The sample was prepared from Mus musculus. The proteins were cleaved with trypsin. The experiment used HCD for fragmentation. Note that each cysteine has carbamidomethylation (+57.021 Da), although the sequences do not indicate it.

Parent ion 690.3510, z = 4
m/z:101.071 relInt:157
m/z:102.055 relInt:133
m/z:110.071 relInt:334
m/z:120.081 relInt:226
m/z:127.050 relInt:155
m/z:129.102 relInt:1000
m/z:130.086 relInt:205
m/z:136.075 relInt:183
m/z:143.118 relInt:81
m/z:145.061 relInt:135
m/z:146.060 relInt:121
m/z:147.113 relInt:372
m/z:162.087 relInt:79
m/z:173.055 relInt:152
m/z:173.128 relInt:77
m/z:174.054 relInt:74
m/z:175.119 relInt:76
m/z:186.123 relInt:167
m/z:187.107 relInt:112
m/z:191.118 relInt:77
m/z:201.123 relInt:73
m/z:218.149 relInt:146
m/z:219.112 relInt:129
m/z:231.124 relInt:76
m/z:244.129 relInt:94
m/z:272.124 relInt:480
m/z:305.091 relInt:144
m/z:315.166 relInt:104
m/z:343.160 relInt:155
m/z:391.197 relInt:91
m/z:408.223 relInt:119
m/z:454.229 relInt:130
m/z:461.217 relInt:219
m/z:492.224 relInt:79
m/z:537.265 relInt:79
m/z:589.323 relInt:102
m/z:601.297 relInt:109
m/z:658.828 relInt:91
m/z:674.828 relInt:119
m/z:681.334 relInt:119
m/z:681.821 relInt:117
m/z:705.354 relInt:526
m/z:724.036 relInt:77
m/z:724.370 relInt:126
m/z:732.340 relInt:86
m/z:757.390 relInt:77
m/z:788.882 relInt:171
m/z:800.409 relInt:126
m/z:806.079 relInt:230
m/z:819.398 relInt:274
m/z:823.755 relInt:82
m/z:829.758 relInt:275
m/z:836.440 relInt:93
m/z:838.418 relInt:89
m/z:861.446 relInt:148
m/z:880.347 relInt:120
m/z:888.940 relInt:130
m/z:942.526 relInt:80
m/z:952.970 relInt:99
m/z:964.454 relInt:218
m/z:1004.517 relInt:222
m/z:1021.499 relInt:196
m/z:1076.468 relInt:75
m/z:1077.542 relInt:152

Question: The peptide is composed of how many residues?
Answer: 25 amino acid residues.

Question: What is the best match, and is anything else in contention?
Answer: GDVAFVKHQTVLDNTEGKNPAEW[+3.9949]AK (confidence 90%)

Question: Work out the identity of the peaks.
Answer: imm Q 101.071, imm E 102.055, imm H 110.071, imm F 120.081, y1-H2O 129.102, y1-NH3 130.086, a2 145.061, y1 147.113, b2 173.055, internal-GK 186.123, internal-AF-CO 191.118, y2-NH3 201.123, y2 218.149, internal-AF 219.112, a3 244.129, b3 272.124, a4 315.166, b4 343.160, y3-NH3 391.197, y3 408.223, y4 537.265, y12(2+) 674.828, y18(3+) 681.334, y6 705.354, y19(3+) 724.036, y19(3+) isotope 724.370, y13(2+) 732.340, y14(2+) 788.882, y21(3+) 806.079, y7 819.398, y22(3+) 829.758, b8-H2O 836.440, y15(2+) 838.418, y16(2+) 888.940, y17(2+) 952.970, y9 1004.517, y18(2+) 1021.499

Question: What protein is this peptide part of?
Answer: Serotransferrin (Tf, Q921I1), residues 548 to 572 (other genes whose proteins hold it: 1).

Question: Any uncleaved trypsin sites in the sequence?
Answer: 2 missed, following K7 and K18.